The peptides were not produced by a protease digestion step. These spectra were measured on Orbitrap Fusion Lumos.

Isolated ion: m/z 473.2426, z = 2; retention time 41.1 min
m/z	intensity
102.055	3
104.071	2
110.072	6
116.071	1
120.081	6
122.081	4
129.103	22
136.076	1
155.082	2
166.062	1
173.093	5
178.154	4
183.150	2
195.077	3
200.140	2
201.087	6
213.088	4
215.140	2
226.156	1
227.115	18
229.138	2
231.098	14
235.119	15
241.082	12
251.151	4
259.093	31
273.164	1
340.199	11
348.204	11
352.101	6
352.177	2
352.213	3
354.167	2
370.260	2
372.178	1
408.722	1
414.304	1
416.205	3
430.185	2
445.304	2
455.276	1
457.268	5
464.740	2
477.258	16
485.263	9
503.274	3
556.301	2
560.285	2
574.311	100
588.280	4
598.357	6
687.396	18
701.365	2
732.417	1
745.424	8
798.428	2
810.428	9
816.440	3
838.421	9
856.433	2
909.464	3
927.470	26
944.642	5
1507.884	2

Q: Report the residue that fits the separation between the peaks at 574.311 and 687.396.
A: The spacing comes out at 113.085. That corresponds to leucine or isoleucine (L/I), residue mass 113.084.

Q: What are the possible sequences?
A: EELPHIHA
P(correct): 0.99

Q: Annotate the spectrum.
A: 574.311 [y5]; 259.093 [b2]; 687.396 [y6]; 227.115 [y2]; 477.258 [y4]; 235.119 [PH internal]; 231.098 [a2]; 241.082 [b2-H2O]; 348.204 [LPH internal]; 340.199 [y3]; 485.263 [PHIH internal]; 838.421 [b7-H2O]; 110.072 [H immonium]; 588.280 [b5-H2O]; 251.151 [HI internal]; 102.055 [a1]; 816.440 [y7]; 701.365 [b6-H2O]; 856.433 [b7]; 798.428 [y7-H2O]; 354.167 [b3-H2O]; 408.722 [y7^2]; 372.178 [b3]

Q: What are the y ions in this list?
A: y2, y3, y4, y5, y6 and y7.

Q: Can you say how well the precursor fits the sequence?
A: -1.0 ppm, based on a calculated m/z of 473.2431.

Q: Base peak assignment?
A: The ion observed at m/z 574.311 is y5. It represents the last 5 residues (PHIHA), charge 1+.